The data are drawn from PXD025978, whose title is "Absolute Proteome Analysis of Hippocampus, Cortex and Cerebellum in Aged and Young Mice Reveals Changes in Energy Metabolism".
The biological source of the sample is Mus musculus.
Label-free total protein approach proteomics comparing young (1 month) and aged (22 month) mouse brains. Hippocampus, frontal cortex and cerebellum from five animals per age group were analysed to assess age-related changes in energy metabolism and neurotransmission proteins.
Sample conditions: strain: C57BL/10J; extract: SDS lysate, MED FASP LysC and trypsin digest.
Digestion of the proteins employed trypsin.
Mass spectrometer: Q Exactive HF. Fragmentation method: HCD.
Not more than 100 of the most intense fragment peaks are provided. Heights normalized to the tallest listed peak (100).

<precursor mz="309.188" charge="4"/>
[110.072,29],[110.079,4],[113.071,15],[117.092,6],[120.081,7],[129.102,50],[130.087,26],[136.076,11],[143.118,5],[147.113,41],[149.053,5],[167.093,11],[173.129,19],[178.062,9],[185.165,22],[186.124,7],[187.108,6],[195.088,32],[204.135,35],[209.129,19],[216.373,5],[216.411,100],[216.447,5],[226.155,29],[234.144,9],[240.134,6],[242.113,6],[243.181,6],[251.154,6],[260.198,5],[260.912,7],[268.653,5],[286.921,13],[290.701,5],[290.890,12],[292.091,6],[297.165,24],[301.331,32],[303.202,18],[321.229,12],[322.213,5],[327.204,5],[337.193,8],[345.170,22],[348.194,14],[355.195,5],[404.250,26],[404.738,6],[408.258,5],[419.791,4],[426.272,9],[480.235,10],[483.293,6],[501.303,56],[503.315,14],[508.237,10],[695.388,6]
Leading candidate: KPISLGHPGSLK 99%
Mods: none | Molecular formula: C56H96N16O15 | Cleavages seen: 7 of 11 | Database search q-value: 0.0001 | Source protein: Neuron navigator 1 (Nav1, Q8CH77) | Residues: 522-533 | Organism: Mus musculus | Observed mass: 1232.723 Da
Marked peaks: {"imm H": 110.072, "y1-H2O": 129.102, "y1-NH3": 130.087, "y1": 147.113, "b2-NH3": 209.129, "b2": 226.155, "int(PGS)": 242.113, "y5++": 251.154, "y2": 260.198, "b3-H2O": 321.229, "b3-NH3": 322.213, "y7++": 348.194, "int(PGSL)": 355.195, "y4": 404.250, "y8++": 404.738, "b4-H2O": 408.258, "b4": 426.272, "y5-H2O": 483.293, "y5": 501.303, "y7": 695.388}